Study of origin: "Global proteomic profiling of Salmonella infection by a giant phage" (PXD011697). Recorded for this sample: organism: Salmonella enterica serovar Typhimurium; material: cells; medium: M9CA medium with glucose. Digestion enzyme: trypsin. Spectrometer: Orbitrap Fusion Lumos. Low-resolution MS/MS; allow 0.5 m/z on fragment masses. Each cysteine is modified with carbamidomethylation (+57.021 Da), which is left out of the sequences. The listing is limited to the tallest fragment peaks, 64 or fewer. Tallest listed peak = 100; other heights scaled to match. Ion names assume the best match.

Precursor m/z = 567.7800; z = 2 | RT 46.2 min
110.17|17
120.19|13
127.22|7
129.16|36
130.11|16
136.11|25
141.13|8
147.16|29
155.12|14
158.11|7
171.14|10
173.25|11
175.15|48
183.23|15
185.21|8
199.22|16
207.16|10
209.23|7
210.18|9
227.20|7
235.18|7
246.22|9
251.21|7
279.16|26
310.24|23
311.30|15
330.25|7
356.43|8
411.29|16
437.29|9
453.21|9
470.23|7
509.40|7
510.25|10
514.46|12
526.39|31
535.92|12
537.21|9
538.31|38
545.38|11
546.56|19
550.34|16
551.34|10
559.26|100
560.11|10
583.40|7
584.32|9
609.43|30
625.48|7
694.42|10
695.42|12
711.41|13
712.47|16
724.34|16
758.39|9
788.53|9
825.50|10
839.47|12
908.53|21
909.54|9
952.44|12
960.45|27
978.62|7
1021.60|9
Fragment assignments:
- y1 +R, 175.15
- y4 +YGD, 510.25
- y5 +V, 609.43
- y6 +D, 724.34
- y7 +D, 839.47
- y8 +L, 952.44
- b1 +[Delta:H(2)C(2)]-R, 183.23
- b3 +LD, 411.29
- b4 +D, 526.39
- b5 +V, 625.48
- b6 +Y, 788.53
- b8 +GD, 960.45
- y1-NH3, 158.11
- y3-NH3, 330.25
- b2-NH3, 279.16
- b4-NH3, 509.40
- a1, 155.12
- prec-H2O++, 559.26
- Imm-Y, 136.11
Leading candidate: [Delta:H(2)C(2)]-RLDDVYGDR
How sure: 0.80
Also possible: none found